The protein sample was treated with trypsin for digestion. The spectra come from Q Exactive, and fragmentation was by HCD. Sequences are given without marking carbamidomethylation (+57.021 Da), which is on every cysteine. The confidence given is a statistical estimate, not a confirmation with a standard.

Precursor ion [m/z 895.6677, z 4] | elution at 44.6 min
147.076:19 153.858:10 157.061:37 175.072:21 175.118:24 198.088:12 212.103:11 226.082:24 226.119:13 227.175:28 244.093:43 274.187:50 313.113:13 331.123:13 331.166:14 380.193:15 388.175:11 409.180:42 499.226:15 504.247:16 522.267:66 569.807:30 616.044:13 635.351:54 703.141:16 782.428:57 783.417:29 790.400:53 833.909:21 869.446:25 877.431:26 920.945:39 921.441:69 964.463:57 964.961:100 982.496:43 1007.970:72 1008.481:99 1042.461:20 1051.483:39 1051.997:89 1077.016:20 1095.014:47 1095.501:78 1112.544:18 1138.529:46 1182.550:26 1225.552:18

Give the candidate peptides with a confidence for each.
AAEHILFSSSSSSSSSSSSSSPQSERPFTFSEVR
Probability correct: 99%

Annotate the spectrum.
147.08 internal SS-CO; 157.06 internal SS-H2O; 175.07 internal SS; 175.12 y_1; 226.12 internal PQ; 227.18 internal IL; 274.19 y_2; 380.19 internal EHI; 409.18 b_4; 504.25 b_5-H2O; 522.27 b_5; 569.81 y_9++; 635.35 b_6; 782.43 b_7; 790.40 y_13++; 833.91 y_14++; 869.45 b_8; 877.43 y_15++; 920.95 y_16++; 921.44 y_16++ iso1; 964.46 y_17++; 964.96 y_17++ iso1; 982.50 y_8; 1007.97 y_18++; 1051.48 y_19++; 1095.01 y_20++; 1112.54 b_11-H2O; 1138.53 y_21++; 1225.55 y_23++

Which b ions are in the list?
b4, b5, b6, b7 and b8.

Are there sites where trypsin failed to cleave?
No missed cleavages.